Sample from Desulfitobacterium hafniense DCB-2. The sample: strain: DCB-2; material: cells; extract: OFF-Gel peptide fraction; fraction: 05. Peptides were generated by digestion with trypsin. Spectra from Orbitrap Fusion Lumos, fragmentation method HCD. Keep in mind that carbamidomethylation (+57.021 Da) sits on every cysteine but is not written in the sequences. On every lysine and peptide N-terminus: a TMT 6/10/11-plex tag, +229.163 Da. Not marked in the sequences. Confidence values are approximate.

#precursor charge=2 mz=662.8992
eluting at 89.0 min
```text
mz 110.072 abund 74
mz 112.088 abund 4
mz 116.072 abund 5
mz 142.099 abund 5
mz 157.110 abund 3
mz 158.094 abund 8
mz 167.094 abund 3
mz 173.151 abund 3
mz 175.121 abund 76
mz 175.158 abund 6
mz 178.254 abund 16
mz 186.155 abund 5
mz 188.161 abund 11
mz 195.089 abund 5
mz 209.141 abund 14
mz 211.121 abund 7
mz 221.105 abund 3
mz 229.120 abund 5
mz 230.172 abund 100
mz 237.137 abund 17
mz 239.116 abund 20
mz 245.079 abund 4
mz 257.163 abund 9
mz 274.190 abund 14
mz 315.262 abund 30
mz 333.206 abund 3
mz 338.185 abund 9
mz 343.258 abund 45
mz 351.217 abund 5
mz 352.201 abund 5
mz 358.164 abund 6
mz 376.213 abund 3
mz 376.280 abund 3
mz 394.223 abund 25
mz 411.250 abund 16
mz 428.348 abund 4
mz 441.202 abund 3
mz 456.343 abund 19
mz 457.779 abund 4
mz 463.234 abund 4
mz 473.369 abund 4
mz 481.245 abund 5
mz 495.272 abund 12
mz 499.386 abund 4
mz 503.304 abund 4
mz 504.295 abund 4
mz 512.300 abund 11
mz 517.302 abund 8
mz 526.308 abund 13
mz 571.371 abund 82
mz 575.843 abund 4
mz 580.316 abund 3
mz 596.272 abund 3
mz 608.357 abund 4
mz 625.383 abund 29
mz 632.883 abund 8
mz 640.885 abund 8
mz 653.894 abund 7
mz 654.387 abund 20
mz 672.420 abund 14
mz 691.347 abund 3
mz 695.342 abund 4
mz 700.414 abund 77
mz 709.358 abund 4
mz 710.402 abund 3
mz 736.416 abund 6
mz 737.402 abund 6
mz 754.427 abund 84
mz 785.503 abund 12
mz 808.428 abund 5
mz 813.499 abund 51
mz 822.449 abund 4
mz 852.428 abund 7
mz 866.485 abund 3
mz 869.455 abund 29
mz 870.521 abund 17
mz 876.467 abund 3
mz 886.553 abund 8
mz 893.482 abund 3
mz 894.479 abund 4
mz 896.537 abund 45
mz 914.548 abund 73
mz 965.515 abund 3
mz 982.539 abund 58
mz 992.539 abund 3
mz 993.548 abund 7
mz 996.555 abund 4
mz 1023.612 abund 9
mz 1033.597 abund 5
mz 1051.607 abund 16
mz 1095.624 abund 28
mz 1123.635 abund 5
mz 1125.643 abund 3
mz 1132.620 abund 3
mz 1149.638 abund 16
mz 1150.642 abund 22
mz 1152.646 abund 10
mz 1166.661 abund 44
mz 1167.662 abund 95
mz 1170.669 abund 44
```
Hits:
* LLDEITHVR (very strong)
Theoretical neutral mass: 1323.7713 Da
Mass error: +9.4 ppm
Share of listed intensity explained: 73%
Bond coverage: 8 of 8
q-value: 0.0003
Protein match: Glycosyl transferase family 2 (Dhaf_4188, B8FTV3)
Location: 122-130
Precursor neutral mass: 1323.784 Da
Order taken from the database: none
Peak assignments:
y1	175.12
y2	274.19
y3	411.25
y4	512.30
y5	625.38
y6	754.43
y7	869.46
y8	982.54
b1	343.26
b2	456.34
b3	571.37
b4	700.41
b5	813.50
b6	914.55
b7	1051.61
b7(2+)	526.31
b8(2+)	575.84
y1-H2O	157.11
y1-NH3	158.09
y2-NH3	257.16
y3-NH3	394.22
y4-NH3	495.27
y5-NH3	608.36
y6-H2O	736.42
y6-NH3	737.40
y7-NH3	852.43
y8-NH3	965.52
b6-H2O	896.54
b7-H2O	1033.60
b7-H2O(2+)	517.30
a1	315.26
a2	428.35
a4	672.42
a5	785.50
a6	886.55
a7	1023.61
p-H2O(2+)	653.89
p-NH3(2+)	654.39
int(HV-CO)	209.14
int(TH-CO)	211.12
int(TH-H2O)	221.11
int(LD)	229.12
int(HV)	237.14
int(TH)	239.12
int(DE)	245.08
int(THV)	338.19
int(ITH)	352.20
int(LDE)	358.16
int(EITH)	481.25
Imm-H	110.07
Imm-R-NH3	112.09
cleaved tag	230.17